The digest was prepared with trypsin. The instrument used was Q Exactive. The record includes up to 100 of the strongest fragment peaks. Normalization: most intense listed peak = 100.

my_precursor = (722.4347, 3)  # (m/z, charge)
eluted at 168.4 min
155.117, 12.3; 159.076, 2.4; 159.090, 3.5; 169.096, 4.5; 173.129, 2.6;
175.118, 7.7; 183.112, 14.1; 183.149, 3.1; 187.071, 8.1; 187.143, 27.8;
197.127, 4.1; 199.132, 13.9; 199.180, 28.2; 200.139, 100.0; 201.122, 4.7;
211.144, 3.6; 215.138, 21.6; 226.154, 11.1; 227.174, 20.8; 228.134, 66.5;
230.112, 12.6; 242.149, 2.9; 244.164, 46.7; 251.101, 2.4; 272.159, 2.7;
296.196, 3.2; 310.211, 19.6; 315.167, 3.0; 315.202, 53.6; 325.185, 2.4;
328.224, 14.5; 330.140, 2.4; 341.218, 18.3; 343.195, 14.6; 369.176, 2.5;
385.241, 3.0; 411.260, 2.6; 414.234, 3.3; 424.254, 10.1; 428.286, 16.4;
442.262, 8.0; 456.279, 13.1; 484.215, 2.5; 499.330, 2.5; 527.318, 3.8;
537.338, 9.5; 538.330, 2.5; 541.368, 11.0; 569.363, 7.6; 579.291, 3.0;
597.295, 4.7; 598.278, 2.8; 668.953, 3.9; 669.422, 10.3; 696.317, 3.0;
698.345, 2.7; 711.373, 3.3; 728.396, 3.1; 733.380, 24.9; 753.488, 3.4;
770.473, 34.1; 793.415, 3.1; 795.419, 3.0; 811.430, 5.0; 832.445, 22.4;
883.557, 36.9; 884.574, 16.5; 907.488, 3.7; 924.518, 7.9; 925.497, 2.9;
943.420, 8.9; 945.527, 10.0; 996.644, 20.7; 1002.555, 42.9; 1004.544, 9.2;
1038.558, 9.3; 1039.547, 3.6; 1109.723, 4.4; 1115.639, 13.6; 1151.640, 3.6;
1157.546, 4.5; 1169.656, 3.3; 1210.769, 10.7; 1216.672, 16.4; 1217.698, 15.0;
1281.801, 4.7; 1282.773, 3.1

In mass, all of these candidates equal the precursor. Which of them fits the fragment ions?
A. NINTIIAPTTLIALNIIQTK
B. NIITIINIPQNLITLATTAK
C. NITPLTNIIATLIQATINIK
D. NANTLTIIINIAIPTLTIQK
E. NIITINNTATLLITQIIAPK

Answer: E
Matched b and y fragment ions: 1 for A, 3 for B, 2 for C, 1 for D and 15 for E.

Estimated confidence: confident, 99%
Assigned peaks: 244.164 -> y2 +PK, 315.202 -> y3 +A, 428.286 -> y4 +I, 541.368 -> y5 +I, 669.422 -> y6 +Q, 770.473 -> y7 +T, 883.557 -> y8 +I, 996.644 -> y9 +L, 1109.723 -> y10 +L, 1210.769 -> y11 +T, 1281.801 -> y12 +A, 228.134 -> b2 +NI, 341.218 -> b3 +I, 442.262 -> b4 +T, 1169.656 -> b11, 226.154 -> y2-H2O, 411.260 -> y4-NH3, 424.254 -> b4-H2O, 537.338 -> b5-H2O, 1038.558 -> b10-H2O, 1039.547 -> b10-NH3, 1151.640 -> b11-H2O, 200.139 -> a2, 169.096 -> internal AP, 187.143 -> internal IT-CO, 197.127 -> internal IT-H2O, 199.180 -> internal II-CO, 215.138 -> internal IT, 227.174 -> internal II, 230.112 -> internal TQ, 242.149 -> internal QI, 310.211 -> internal IIT-H2O, 325.185 -> internal ITQ-H2O, 328.224 -> internal IIT, 330.140 -> internal NNT, 343.195 -> internal ITQ, 456.279 -> internal LITQ